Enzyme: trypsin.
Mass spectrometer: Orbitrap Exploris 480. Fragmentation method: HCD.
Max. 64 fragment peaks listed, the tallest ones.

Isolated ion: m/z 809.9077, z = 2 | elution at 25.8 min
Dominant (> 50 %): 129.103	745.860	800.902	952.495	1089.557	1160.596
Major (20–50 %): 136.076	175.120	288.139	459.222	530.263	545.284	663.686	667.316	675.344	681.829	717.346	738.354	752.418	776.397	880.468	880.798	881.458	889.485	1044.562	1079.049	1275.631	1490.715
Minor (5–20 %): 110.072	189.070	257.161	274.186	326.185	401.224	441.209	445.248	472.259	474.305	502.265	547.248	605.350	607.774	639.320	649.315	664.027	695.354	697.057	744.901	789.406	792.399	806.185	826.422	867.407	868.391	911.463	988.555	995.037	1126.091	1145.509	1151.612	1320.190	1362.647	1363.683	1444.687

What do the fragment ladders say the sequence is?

Precursor at m/z 809.9077 and 2+, hence neutral mass 1617.801 Da.

Here is the y series, read from the C-terminus and starting from water plus a proton (19.018):
y1 175.120: +156.102 = R
y2 274.186: +99.066 = V
y4 474.305: +200.119 = a gap consistent with L/I + S, or T + V
y5 605.350: +131.045 = M
y6 752.418: +147.068 = F
y7 881.458: +129.040 = E
y8 952.495: +71.037 = A
y9 1089.557: +137.062 = H
y10 1160.596: +71.039 = A
y11 1275.631: +115.035 = D
y12 1362.647: +87.016 = S
y 1490.715: +128.068 = a gap consistent with Q, or A + G
Between the last y ion and the whole peptide (MH+): 128.09 = K

b ladder from the N-terminus, baseline proton = 1.007:
b 257.161: +256.154 = a gap consistent with K + Q
b 459.222: +202.061 = a gap consistent with A + M, or C + V, or D + S
b 530.263: +71.041 = A
b 667.316: +137.053 = H
b 738.354: +71.038 = A
b 867.407: +129.053 = E
b 1145.509: +278.102 = a gap consistent with D + Y, or F + M
b 1444.687: +299.178 = a gap consistent with L/I + W
The whole peptide (MH+ - H2O) lies 156.11 above the last b ion, matching R

Together the steps give K[128.068 Da]SDAHAEFM[200.119 Da]VR, with each open stretch written as its mass.

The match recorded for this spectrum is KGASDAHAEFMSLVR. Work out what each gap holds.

- GA: calculated 128.059, observed 128.068
- SL: calculated 200.116, observed 200.119
The whole peptide comes to 1617.793 Da, against 1617.801 measured.

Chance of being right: 0.99
Assigned peaks: precursor-H2O++ (800.902) | y8+ (952.495) | y14++ (745.860) | y9+ (1089.557) | y10+ (1160.596) | y6+ (752.418) | y7+ (881.458) | y1+ (175.120) | b5+ (459.222) | b7+ (667.316) | y13++ (717.346) | b6+ (530.263) | y11+ (1275.631) | b8+ (738.354) | y14+ (1490.715) | y12++ (681.829) | y9++ (545.284) | a7+ (639.320) | b9+ (867.407) | b14+ (1444.687) | y5+ (605.350) | y4+ (474.305) | imm. H (110.072) | b7-H2O+ (649.315) | a6+ (502.265) | b11+ (1145.509) | b3+ (257.161) | y12+ (1362.647) | b5-H2O+ (441.209) | y2+ (274.186) | b12-H2O++ (607.774) | b4-H2O+ (326.185)